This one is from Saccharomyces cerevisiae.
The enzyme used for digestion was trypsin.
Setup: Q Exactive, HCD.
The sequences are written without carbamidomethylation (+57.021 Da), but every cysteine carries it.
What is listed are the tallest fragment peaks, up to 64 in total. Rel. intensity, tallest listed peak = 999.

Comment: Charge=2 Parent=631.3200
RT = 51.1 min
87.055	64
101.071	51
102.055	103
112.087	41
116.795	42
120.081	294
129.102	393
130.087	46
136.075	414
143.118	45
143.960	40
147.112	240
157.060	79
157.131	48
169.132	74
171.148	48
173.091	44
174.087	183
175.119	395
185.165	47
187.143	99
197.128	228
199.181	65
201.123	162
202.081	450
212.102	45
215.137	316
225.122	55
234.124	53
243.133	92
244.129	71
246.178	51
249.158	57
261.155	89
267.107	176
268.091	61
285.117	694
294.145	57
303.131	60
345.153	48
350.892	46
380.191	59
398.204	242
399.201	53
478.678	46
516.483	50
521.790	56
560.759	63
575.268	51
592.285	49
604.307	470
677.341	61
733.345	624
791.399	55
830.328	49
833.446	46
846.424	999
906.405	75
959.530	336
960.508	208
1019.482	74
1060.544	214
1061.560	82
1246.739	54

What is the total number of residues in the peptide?
The peptide is 11 residues long.

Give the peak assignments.
y1 (175.119), y5 (604.307), y6 (733.345), y7 (846.424), y8 (959.530), y9 (1060.544), b2 (202.081), b3 (303.131), y5-NH3++ (294.145), y9-H2O++ (521.790), b3-H2O (285.117), b4-H2O (398.204), a1 (87.055), a2 (174.087), int(TI-CO) (187.143), int(TI-H2O) (197.128), int(TI) (215.137), int(LE-H2O) (225.122), int(LE) (243.133), imm E (102.055), imm R-NH3 (112.087)

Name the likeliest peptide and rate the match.
- NSTILESNIDR (firm, 99%)

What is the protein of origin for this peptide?
SIT4-associating protein SAP185 (SAP185, P40856), residues 122 to 132.

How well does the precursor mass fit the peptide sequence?
Calculated m/z: 631.3228; error: -4.4 ppm.